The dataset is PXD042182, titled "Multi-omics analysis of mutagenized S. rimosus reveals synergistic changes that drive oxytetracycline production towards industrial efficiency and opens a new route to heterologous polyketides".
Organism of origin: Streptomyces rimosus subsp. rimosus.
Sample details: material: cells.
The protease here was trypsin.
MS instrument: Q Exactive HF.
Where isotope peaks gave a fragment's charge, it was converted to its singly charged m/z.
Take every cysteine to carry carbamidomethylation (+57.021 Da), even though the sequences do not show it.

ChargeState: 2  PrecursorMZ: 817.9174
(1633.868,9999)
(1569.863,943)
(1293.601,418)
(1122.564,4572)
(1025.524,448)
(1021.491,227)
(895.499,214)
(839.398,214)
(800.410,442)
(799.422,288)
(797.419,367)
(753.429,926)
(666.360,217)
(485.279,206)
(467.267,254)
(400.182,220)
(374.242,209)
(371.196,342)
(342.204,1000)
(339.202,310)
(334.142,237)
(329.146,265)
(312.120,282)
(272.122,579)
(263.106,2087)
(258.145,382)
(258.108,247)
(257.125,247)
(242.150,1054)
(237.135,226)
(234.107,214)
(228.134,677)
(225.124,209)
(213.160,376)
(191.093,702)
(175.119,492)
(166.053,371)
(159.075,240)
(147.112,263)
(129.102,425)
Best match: LQEAAPPMPTDTVHK
Confidence: fairly confident, 90%
Elemental formula: C71H115N19O23S | Calculated mass: 1633.8134 Da | Mass error: +4.2 ppm | Explained intensity: 27% | Cleavages seen: 6 of 14 | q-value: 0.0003 | Protein match: ABC1 atypical kinase-like domain-containing protein (ubiB2, A0ABY3Z3W9) | Protein positions: 94-108
Fragment ions: 129.102: y1-H2O, 147.112: y1, 225.124: b2-NH3, 242.150: b2, 329.146: QEA internal, 371.196: b3, 400.182: QEAA internal, 467.267: y4-NH3, 797.419: y7, 1025.524: y9, 1122.564: y10